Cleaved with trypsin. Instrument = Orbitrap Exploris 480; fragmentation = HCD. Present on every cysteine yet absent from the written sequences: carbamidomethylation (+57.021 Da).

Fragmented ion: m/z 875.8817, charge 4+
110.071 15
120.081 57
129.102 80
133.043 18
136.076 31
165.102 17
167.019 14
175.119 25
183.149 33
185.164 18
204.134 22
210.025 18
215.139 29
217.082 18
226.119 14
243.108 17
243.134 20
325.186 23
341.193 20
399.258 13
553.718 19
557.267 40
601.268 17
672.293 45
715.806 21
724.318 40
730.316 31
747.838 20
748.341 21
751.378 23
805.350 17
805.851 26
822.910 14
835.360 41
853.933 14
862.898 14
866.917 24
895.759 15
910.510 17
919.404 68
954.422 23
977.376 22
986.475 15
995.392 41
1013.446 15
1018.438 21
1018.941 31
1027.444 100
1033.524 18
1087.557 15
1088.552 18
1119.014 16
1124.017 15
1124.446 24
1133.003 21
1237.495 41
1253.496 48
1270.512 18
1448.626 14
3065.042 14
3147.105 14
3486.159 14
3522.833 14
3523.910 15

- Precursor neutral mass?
  3499.498 Da, i.e. (m/z − 1.00728) × 4.

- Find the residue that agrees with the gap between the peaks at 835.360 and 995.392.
  The distance between the peaks is 160.032, which fits the residue mass of cysteine (C) with carbamidomethylation, 160.031.

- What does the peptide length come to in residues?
  28 amino acid residues.

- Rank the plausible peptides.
  REEWESCFEKLDLDSEPINQCYN(deam)SEHGK
Match confidence: firm, 99%

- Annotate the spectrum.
  b16^2: 1027.444
y1-18: 129.102
b14^2: 919.404
imm(F): 120.081
b9: 1253.496
y6: 672.293
y10: 1237.495
y7: 835.360
y8: 995.392
y12^2: 724.318
y5: 557.267
b16-18^2 isotope: 1018.941
b5: 730.316
imm(Y): 136.076
b12^2 isotope: 805.851
b8: 1124.446
int. PIN: 325.186
y2: 204.134
b7: 977.376
b16-18^2: 1018.438
b11^2 isotope: 748.341
y12-17^2: 715.806
b11^2: 747.838
y3: 341.193
b8-18^2: 553.718
imm(C(cam)): 133.043
int. ES: 217.082
b4: 601.268
int. NQ: 243.108
b12^2: 805.350
imm(H): 110.071

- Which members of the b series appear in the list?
  b4, b5, b7, b8, b9, b11, b12, b14 and b16.